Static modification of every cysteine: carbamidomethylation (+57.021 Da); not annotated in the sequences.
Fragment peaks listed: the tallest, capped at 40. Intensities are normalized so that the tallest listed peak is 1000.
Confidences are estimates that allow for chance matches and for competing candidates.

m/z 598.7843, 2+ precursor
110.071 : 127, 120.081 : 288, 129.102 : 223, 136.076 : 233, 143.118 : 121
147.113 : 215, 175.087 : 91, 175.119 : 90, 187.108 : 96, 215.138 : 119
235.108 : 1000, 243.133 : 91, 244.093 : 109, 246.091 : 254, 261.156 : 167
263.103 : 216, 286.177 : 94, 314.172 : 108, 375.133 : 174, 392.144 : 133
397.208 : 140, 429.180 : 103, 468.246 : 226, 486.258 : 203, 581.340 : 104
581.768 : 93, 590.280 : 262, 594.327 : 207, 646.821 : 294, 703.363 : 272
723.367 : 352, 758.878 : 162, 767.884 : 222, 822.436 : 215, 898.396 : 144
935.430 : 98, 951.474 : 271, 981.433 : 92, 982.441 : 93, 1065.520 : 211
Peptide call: MNEVEGYINK (confidence 99%)
Mods: none
Elemental formula: C51H81N13O18S
Monoisotopic mass: 1195.5543 Da
Precursor error: -0.2 ppm
Matched intensity: 33%
Bonds covered: 7 of 9
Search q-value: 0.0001
Matched peaks:
110.071 : 127 [?], 120.081 : 288 [?], 129.102 : 223 [y1-H2O], 136.076 : 233 [immonium Y], 143.118 : 121 [?]
147.113 : 215 [y1], 175.087 : 91 [?], 175.119 : 90 [?], 187.108 : 96 [?], 215.138 : 119 [?]
235.108 : 1000 [?], 243.133 : 91 [?], 244.093 : 109 [?], 246.091 : 254 [b2], 261.156 : 167 [y2]
263.103 : 216 [?], 286.177 : 94 [?], 314.172 : 108 [?], 375.133 : 174 [b3], 392.144 : 133 [?]
397.208 : 140 [?], 429.180 : 103 [?], 468.246 : 226 [?], 486.258 : 203 [?], 581.340 : 104 [?]
581.768 : 93 [?], 590.280 : 262 [?], 594.327 : 207 [y5], 646.821 : 294 [?], 703.363 : 272 [?]
723.367 : 352 [y6], 758.878 : 162 [?], 767.884 : 222 [?], 822.436 : 215 [y7], 898.396 : 144 [?]
935.430 : 98 [?], 951.474 : 271 [y8], 981.433 : 92 [?], 982.441 : 93 [?], 1065.520 : 211 [y9]

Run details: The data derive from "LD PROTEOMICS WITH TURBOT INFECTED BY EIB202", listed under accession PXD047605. The sample comes from Scophthalmus maximus. Experimental condition: material: liver lipid droplets; time: 48 hours post-injection; treatment: PBS injection (control). Peptides were generated by digestion with trypsin. Fragmentation: HCD; instrument: Q Exactive HF.